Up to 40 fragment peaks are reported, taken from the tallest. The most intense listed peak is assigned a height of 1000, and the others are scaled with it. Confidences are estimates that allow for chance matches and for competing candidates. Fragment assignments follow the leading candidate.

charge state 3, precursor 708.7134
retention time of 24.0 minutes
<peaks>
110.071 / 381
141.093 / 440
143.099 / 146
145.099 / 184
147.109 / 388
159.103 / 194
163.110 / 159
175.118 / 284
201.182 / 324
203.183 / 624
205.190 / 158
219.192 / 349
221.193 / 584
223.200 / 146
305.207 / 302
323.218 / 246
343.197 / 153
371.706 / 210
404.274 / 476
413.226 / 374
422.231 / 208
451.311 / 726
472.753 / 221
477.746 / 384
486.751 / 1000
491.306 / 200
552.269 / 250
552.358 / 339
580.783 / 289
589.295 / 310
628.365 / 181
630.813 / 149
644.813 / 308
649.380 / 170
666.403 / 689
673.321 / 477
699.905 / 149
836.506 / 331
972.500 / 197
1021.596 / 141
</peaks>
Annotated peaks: 110.071 Imm-H; 305.207 tag ion; 343.197 b4++; 371.706 b5++; 404.274 b1+; 413.226 b6-H2O++; 422.231 b6++; 451.311 y1+; 477.746 b7-H2O++; 486.751 b7++; 491.306 b2+; 552.358 y2+; 628.365 b3+; 649.380 y3-NH3+; 666.403 y3+; 972.500 b7+
Peptide call: [iTRAQ8plex]-VSHGGTELGQGMNTK[iTRAQ8plex]
Confidence in the match: very strong
Competing matches: nothing close
Mods: an iTRAQ 8-plex tag on the N-terminus and an iTRAQ 8-plex tag on K15; Molecular formula: C75[13C]14H150N26[15N]2O29S; Monoisotopic mass: 2123.1255 Da; Backbone bonds with an ion: 10 of 14; Neutral mass: 2123.118 Da

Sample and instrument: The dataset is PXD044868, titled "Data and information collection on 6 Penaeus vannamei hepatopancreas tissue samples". Species: Penaeus vannamei. Conditions of this sample: material: hepatopancreas; treatment: white spot syndrome virus infection; time: 12 h post infection. The enzyme used for digestion was trypsin. Acquired on Q Exactive HF.